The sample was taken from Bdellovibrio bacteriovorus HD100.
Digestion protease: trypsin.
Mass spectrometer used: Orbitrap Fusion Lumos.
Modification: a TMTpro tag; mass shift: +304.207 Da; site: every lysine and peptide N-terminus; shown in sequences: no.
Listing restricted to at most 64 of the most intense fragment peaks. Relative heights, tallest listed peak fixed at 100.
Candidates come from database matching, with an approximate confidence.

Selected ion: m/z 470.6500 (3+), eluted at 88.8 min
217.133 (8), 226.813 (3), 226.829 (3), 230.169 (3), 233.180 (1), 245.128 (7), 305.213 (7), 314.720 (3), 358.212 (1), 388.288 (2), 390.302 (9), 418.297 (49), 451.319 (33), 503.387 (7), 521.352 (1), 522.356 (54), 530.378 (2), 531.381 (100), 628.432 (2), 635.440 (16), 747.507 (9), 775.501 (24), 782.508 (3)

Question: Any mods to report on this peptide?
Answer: No, there is none to report.

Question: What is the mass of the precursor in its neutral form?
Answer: 1408.928 Da [(m/z − 1.00728) × 3].

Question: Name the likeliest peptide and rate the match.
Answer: LIPFLAK, 99%

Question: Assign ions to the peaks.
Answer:
int(PF-CO) 217.133
int(PF) 245.128
whole tag 305.213
int(IPF) 358.212
a1 390.302
b1 418.297
y1 451.319
a2 503.387
y2 522.356
b2 531.381
b3 628.432
y3 635.440
a4 747.507
b4 775.501
y4 782.508